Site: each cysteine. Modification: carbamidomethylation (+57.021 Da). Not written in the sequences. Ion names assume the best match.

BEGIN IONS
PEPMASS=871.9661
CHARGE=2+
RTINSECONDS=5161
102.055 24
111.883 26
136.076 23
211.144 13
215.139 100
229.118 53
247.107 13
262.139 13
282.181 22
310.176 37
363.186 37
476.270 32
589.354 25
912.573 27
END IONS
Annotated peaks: y2 262.139, y3 363.186, y4 476.270, y5 589.354, y8 912.573, b3 310.176, a3 282.181, PL internal 211.144, LT internal 215.139, VE internal 229.118, Imm-E 102.055, Imm-Y 136.076
Hits: {"[-17.0265]-QVVEYDNPLILLTDK": "90%"}
PTMs: cyclisation to pyroglutamate on the N-terminus
Calculated monoisotopic mass: 1741.9138 Da
Intensity explained: 91%
Bond coverage: 6 of 14
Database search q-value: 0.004
Precursor neutral mass: 1741.918 Da

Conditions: Organism: Synechococcus elongatus PCC 7942 = FACHB-805. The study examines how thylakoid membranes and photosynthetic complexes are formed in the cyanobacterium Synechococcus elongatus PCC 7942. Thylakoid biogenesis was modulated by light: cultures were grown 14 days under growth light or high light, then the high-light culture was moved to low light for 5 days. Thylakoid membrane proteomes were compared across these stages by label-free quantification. Conditions of this sample: strain: PCC 7942; material: isolated thylakoid membranes; genotype: wild type; medium: BG11; treatment: growth light (40 µmol photons m-2 s-1); time: 14 days. Digested with trypsin. Run on Q Exactive.